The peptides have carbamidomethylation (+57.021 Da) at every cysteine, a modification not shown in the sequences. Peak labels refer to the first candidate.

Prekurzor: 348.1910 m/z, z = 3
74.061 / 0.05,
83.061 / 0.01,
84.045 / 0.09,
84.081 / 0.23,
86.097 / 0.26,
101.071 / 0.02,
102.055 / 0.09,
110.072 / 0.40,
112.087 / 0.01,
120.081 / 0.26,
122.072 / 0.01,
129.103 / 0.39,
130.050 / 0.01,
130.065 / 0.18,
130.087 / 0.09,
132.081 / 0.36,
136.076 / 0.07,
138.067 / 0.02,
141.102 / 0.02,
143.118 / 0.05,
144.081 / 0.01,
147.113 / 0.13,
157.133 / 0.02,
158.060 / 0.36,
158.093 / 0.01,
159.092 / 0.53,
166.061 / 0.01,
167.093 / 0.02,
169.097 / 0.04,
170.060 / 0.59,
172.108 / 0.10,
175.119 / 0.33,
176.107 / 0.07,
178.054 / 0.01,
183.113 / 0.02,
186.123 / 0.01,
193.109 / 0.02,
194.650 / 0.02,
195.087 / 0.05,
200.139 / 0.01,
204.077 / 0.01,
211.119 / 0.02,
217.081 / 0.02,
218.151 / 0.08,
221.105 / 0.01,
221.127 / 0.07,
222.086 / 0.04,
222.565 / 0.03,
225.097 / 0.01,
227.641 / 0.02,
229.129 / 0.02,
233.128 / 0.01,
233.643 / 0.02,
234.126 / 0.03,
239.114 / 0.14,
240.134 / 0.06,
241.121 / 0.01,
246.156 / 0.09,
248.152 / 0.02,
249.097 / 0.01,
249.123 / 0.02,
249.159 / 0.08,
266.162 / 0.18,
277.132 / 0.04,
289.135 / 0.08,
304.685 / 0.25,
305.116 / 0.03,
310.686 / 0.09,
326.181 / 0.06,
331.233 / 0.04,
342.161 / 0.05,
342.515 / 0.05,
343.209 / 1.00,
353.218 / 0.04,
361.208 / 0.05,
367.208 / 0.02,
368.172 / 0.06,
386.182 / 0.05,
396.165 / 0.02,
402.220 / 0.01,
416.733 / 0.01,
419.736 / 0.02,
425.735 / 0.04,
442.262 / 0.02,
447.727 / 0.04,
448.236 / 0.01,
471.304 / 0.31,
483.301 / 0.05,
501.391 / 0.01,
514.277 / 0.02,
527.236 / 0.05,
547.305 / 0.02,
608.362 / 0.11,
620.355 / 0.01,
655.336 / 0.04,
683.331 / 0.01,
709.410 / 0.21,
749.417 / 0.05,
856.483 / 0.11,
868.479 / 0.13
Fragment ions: immonium T at 74.061, immonium K-NH3 at 84.081, immonium H at 110.072, immonium R-NH3 at 112.087, immonium F at 120.081, PA-CO internal at 141.102, y1-NH3+ at 158.093, immonium W at 159.092, PA internal at 169.097, y3++ at 172.108, y1+ at 175.119, TH-CO internal at 211.119, TH-H2O internal at 221.105, FT-CO internal at 221.127, y4-NH3++ at 227.641, y2-NH3+ at 229.129, TH internal at 239.114, y2+ at 246.156, FT internal at 249.123, HK internal at 266.162, y5++ at 304.685, y3-NH3+ at 326.181, precursor-NH3+++ at 342.515, y3+ at 343.209, THK internal at 367.208, FTH-H2O internal at 368.172, FTH internal at 386.182, y7-H2O++ at 419.736, y4+ at 471.304, FTHK internal at 514.277, y5+ at 608.362, b5-NH3+ at 683.331, y6+ at 709.410, y7+ at 856.483
Best candidate: WFTHKPAR, 99%
Mods: none
Monoisotopic mass: 1041.5508 Da
Error: +0.3 ppm
Explained intensity: 52%
Cleavages seen: 7 of 7
From protein: Uncharacterized protein (SMACR_08484, A0A8S9A3U1)
Location: 133-140
Species: Sordaria macrospora
Measured neutral mass: 1041.551 Da
Residues the ladder does not order: none

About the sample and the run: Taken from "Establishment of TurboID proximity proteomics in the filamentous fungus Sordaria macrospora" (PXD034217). Derived from Sordaria macrospora. Experimental condition: material: mycelium; medium: Sordaria Westergaard's medium with 50 nM biotin and 40 mg/L arginine; time: 4 days growth; treatment: biotin boost 10 µM, 30 min; extract: biotin affinity purification (Strep-Tactin). Proteins were digested with trypsin. What were the spectra measured on? Q Exactive HF. Fragment m/z values are singly charged equivalents where a charge could be assigned, and as recorded otherwise.